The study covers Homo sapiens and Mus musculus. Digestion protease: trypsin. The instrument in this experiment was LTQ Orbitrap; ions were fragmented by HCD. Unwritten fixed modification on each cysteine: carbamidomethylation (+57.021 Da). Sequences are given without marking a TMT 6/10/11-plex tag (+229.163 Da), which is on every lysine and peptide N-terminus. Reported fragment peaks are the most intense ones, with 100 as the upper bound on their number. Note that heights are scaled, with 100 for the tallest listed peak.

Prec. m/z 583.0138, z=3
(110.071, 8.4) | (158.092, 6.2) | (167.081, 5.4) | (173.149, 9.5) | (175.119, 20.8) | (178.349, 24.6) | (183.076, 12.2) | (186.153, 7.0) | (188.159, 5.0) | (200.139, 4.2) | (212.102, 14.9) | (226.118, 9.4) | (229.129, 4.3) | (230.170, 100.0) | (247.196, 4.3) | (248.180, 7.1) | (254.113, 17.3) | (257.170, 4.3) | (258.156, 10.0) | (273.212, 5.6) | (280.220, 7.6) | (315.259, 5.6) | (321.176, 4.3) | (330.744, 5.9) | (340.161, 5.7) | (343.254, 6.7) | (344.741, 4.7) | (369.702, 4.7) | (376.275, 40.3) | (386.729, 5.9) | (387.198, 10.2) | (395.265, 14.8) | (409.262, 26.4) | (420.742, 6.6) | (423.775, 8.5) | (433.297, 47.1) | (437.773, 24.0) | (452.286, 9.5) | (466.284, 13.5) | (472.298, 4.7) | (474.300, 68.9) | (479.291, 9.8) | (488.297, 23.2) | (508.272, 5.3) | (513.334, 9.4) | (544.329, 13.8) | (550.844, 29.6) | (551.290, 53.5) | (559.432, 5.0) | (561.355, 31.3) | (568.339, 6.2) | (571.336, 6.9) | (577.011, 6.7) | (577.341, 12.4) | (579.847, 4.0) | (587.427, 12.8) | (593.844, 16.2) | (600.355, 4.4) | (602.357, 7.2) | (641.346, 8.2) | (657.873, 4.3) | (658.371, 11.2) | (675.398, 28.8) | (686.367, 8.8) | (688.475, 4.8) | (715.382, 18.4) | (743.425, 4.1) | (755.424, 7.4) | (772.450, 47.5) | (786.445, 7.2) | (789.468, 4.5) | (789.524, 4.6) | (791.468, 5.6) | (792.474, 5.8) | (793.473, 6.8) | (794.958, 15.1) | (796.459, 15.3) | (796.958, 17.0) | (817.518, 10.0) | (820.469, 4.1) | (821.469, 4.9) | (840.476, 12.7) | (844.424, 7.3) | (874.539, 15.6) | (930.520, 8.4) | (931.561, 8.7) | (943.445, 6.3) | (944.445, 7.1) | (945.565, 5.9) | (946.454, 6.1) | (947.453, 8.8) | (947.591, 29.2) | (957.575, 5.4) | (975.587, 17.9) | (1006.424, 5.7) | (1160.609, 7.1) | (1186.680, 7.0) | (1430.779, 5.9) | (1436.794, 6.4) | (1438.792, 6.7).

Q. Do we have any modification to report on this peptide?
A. No, none to report.

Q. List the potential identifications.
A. KTEGTPNQGK
Confidence: high

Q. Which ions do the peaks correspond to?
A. 230.170 whole tag; 340.161 PNQ internal; 344.741 b(2)^2+; 376.275 y(1); 386.729 y(5)^2+; 409.262 b(3)^2+; 433.297 y(2); 437.773 b(4)^2+; 479.291 b(5)-H2O^2+; 488.297 b(5)^2+; 544.329 y(3)-NH3; 559.432 a(1); 561.355 y(3); 577.011 prec-H2O^3+; 577.341 prec-NH3^3+; 587.427 b(1); 593.844 b(7)^2+; 657.873 b(8)^2+; 658.371 y(4)-NH3; 675.398 y(4); 688.475 b(2); 755.424 y(5)-NH3; 772.450 y(5); 789.524 a(3); 817.518 b(3); 874.539 b(4); 930.520 y(7); 947.591 a(5); 957.575 b(5)-H2O; 975.587 b(5); 1160.609 y(9); 1186.680 b(7)

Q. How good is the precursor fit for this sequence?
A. m/z calculated: 583.0154. Resulting error: -2.8 ppm.